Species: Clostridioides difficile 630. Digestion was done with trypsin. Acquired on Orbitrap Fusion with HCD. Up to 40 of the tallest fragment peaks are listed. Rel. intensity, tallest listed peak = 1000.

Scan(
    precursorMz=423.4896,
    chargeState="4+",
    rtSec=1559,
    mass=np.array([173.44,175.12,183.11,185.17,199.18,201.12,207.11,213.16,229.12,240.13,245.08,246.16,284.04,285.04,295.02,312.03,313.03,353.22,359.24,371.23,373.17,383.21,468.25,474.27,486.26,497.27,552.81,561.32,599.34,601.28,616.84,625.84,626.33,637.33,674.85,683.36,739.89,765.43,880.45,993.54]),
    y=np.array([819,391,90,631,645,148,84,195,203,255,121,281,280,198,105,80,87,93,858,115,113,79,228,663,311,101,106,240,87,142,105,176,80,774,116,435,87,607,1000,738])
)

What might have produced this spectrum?
VLIDEKLDKYDIAR (prob. 99%)

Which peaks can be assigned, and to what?
175.12 y1
185.17 a2
213.16 b2
229.12 y4-NH3 2+
245.08 internal-DE
246.16 y2
353.22 internal-EKL-H2O
359.24 y3
371.23 internal-EKL
373.17 internal-DEK
383.21 y6 2+
474.27 y4
486.26 internal-IDEK
497.27 y8 2+
552.81 y9-NH3 2+
561.32 y9 2+
616.84 y10-H2O 2+
625.84 y10 2+
637.33 y5
674.85 y11-NH3 2+
683.36 y11 2+
739.89 y12 2+
765.43 y6
880.45 y7
993.54 y8